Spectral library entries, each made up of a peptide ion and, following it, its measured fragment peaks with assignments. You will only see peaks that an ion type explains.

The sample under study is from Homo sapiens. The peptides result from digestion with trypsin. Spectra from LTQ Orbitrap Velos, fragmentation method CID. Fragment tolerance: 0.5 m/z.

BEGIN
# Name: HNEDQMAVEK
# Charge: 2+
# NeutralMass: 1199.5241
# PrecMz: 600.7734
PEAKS
235.06 / 4 [b2-NH3]
252.10 / 21 [b2]
258.20 / 7 [y2-H2O]
276.27 / 15 [y2]
363.22 / 7 [b3-H2O]
375.26 / 10 [y3]
381.22 / 5 [b3]
446.36 / 10 [y4]
496.21 / 32 [b4]
497.26 / 9 [b4 isotope]
577.38 / 5 [y5]
592.06 / 100 [parent-H2O(2+)]
624.25 / 6 [b5]
625.36 / 3 [b5 isotope]
687.37 / 4 [y6-H2O]
688.45 / 8 [y6-NH3]
689.41 / 4 [y6-NH3 isotope]
705.40 / 25 [y6]
706.47 / 11 [y6 isotope]
738.36 / 4 [b6-NH3]
755.39 / 13 [b6]
756.21 / 3 [b6 isotope]
809.46 / 7 [b7-NH3]
810.42 / 3 [b7-NH3 isotope]
820.43 / 17 [y7]
821.33 / 6 [y7 isotope]
826.29 / 20 [b7]
827.42 / 9 [b7 isotope]
907.38 / 3 [b8-H2O]
908.36 / 7 [b8-NH3]
909.36 / 3 [b8-NH3 isotope]
925.33 / 38 [b8]
926.38 / 13 [b8 isotope]
949.51 / 45 [y8]
950.38 / 22 [y8 isotope]
1037.44 / 3 [b9-NH3]
1054.38 / 30 [b9]
1055.50 / 10 [b9 isotope]
1063.42 / 65 [y9]
1064.41 / 36 [y9 isotope]
END
Assignment confidence: 0.99

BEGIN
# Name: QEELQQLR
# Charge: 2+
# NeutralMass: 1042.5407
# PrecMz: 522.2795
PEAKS
175.17 / 2 [y1]
288.27 / 3 [y2]
370.20 / 3 [b3-NH3]
416.32 / 8 [y3]
417.40 / 2 [y3 isotope]
482.31 / 4 [b4-H2O]
483.22 / 5 [b4-NH3]
500.30 / 3 [b4]
513.33 / 100 [parent-H2O(2+)]
544.33 / 7 [y4]
545.32 / 2 [y4 isotope]
852.52 / 3 [b7-NH3]
END
Assignment confidence: 0.95